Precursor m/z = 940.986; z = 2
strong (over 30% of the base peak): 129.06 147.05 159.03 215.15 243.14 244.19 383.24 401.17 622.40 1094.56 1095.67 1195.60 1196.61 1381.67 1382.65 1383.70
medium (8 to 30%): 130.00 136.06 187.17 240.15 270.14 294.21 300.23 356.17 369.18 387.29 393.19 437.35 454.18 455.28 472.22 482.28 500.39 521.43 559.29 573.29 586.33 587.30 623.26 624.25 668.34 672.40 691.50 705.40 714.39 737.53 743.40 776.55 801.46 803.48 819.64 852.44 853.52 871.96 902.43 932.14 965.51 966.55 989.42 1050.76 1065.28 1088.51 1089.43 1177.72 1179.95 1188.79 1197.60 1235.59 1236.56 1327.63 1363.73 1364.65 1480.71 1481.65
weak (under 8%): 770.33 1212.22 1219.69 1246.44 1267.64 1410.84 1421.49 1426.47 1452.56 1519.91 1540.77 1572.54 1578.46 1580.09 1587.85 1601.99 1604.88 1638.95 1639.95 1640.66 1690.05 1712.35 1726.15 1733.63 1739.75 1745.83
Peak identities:
147.05	y1
294.21	y2
393.19	y3
521.43	y4
622.40	y5
737.53	y6
852.44	y7
965.51	y8
1094.56	y9
1195.60	y10
1381.67	y11
691.50	y11^2
1480.71	y12
1638.95	y14
243.14	b2
300.23	b3
401.17	b4
500.39	b5
1587.85	b14
129.06	y1-H2O
1363.73	y11-H2O
383.24	b4-H2O
482.28	b5-H2O
668.34	b6-H2O
770.33	b7-NH3
215.15	a2
472.22	a5
932.14	parent-H2O^2
159.03	Imm-W
623.26	y5 M+1
853.52	y7 M+1
966.55	y8 M+1
1196.61	y10 M+1
1382.65	y11 M+1
1481.65	y12 M+1
1639.95	y14 M+1
Matches:
- LEGTVWTEIDDTKVFK 0.99
Modified residues: none; Elemental formula: C86H133N19O28; Calculated monoisotopic mass: 1879.9567 Da; Explained intensity: 58%; Bond coverage: 14 of 15; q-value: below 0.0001; Source protein: Disheveled-associated activator of morphogenesis 1 (DAAM1, Q9Y4D1); Protein positions: 623-638; Precursor neutral mass: 1879.957 Da; Order taken from the database: L1-E2

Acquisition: The material is from Homo sapiens. The sample: strain: HEK; material: cell lysate; extract: GFP-Trap immunoprecipitation, on-bead trypsin/LysC digest; time: 2 days after transfection. Enzyme used for proteolysis: trypsin. Measured on Orbitrap Fusion (HCD). Fragment m/z values are accurate only to about 0.5.